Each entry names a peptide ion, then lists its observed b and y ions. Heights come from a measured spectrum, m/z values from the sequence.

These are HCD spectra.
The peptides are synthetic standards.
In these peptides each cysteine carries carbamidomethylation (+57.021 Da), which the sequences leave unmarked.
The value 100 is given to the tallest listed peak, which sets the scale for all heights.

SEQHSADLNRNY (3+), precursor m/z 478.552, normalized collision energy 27
182.0812|15 (y1)
217.0819|30 (b2)
340.1797|5 (y5²⁺)
378.1514|20 (b7²⁺)
452.2252|20 (y3)
482.1994|10 (b4)
545.2573|15 (y9²⁺)
566.2681|100 (y4)
569.2314|10 (b5)
569.7654|10 (b10²⁺)
609.2865|20 (y10²⁺)
626.7869|30 (b11²⁺)
640.2686|10 (b6)
673.8078|15 (y11²⁺)
679.3522|35 (y5)
755.2955|70 (b7)
794.3792|30 (y6)
865.4163|10 (y7)
952.4483|15 (y8)

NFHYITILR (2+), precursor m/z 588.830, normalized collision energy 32
175.1190|15 (y1)
262.1186|3 (b2)
288.2030|3 (y2)
399.1775|29 (b3)
401.2871|4 (y3)
458.2742|91 (y7²⁺)
502.3347|21 (y4)
531.8083|9 (y8²⁺)
562.2408|7 (b4)
615.4188|52 (y5)
675.3250|3 (b5)
776.3726|1 (b6)
778.4822|100 (y6)
889.4567|1 (b7)
915.5411|36 (y7)

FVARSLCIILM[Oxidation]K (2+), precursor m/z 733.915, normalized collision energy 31
147.1128|26 (y1)
247.1441|8 (b2)
294.1482|68 (y2)
318.1812|1 (b3)
407.2323|47 (y3)
417.7182|15 (b7²⁺)
474.2602|34 (b8²⁺)
520.3163|13 (y4)
530.8022|22 (b9²⁺)
561.3143|2 (b5)
587.3443|6 (b10²⁺)
610.8463|3 (y10²⁺)
633.4004|3 (y5)
660.3806|5 (y11²⁺)
660.8620|3 (b11²⁺)
674.3984|8 (b6)
793.4310|3 (y6)
834.4291|26 (b7)
906.5151|2 (y7)
947.5131|72 (b8)
993.5471|3 (y8)
1060.5972|100 (b9)
1173.6813|81 (b10)
1220.6853|3 (y10)
1320.7167|13 (b11)

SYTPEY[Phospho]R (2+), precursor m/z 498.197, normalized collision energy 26
175.1190|2 (y1)
251.1026|39 (b2)
322.6256|30 (y4²⁺)
352.1503|17 (b3)
373.1495|27 (y5²⁺)
418.1486|8 (y2)
547.1912|6 (y3)
644.2440|100 (y4)
745.2916|44 (y5)

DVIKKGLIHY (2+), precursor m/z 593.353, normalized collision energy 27
182.0812|22 (y1)
215.1026|23 (b2)
319.1401|46 (y2)
328.1867|8 (b3)
429.7634|11 (y7²⁺)
432.2242|4 (y3)
486.3055|42 (y8²⁺)
502.8162|100 (b9²⁺)
535.8397|11 (y9²⁺)
602.3297|24 (y5)
730.4246|35 (y6)
754.4822|6 (b7)
858.5196|30 (y7)
867.5662|20 (b8)
971.6036|12 (y8)

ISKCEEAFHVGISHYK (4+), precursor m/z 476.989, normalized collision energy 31
147.1128|26 (y1)
201.1234|15 (b2)
267.6372|2 (y4²⁺)
310.1761|26 (y2)
314.1715|2 (y8³⁺)
402.2242|5 (y7²⁺)
447.2350|10 (y3)
470.7536|25 (y8²⁺)
489.2490|2 (b4)
526.2453|4 (y13³⁺)
534.2671|17 (y4)
544.2878|10 (y9²⁺)
551.7529|6 (b9²⁺)
568.9436|17 (y14³⁺)
579.8063|11 (y10²⁺)
597.9543|100 (y15³⁺)
618.2916|2 (b5)
629.7979|3 (b11²⁺)
644.3276|10 (y11²⁺)
647.3511|7 (y5)
704.3726|75 (y6)
708.8489|14 (y12²⁺)
729.8559|2 (b13²⁺)
788.8643|69 (y13²⁺)
803.4410|35 (y7)
940.4999|12 (y8)
965.4397|3 (b8)
1087.5684|4 (y9)
1158.6055|2 (y10)

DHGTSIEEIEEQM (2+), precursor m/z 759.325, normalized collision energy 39
150.0583|45 (y1)
253.0931|62 (b2)
278.1169|26 (y2)
310.1146|24 (b3)
370.6641|3 (b7²⁺)
407.1595|3 (y3)
411.1623|34 (b4)
435.1854|5 (b8²⁺)
498.1943|34 (b5)
611.2784|35 (b6)
740.3210|52 (b7)
869.3635|100 (b8)
982.4476|21 (b9)
1111.4902|10 (b10)
1240.5328|2 (b11)